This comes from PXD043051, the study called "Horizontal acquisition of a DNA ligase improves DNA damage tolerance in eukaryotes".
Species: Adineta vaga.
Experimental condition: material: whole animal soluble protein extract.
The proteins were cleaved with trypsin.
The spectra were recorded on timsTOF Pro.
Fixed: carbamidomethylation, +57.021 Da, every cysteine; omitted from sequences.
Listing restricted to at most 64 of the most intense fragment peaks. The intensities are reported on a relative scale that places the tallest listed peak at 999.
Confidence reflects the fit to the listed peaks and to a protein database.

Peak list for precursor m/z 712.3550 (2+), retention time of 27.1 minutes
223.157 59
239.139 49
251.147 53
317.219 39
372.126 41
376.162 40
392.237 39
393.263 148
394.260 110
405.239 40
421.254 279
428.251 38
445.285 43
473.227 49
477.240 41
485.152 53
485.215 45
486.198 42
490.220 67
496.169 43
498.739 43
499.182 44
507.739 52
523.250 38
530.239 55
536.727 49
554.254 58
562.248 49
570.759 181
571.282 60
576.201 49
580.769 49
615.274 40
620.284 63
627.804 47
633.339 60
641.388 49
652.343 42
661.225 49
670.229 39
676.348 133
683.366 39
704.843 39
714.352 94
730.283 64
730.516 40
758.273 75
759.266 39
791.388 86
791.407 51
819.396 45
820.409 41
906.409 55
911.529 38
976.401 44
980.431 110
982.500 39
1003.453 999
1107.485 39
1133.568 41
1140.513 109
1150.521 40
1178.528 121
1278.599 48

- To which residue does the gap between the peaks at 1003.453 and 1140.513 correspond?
  Spacing 137.060 -> histidine (H), residue mass 137.059.

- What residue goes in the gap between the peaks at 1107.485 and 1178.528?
  The two peaks differ by 71.043; this matches alanine (A), residue mass 71.037.

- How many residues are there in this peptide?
  13 residues in total.

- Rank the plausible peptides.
  1. GILHPDDACQAVK (confidence 0.99)

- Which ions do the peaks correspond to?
  y3 317.219
a4 393.263
b4 421.254
y4-NH3 428.251
y4 445.285
b9++ 490.220
b10++ 554.254
y10-NH3++ 562.248
y10++ 570.759
b11-H2O++ 580.769
b6 633.339
y6 676.348
a8 791.407
b8 819.396
y8 906.409
y9 1003.453
b10 1107.485
y10 1140.513
b11 1178.528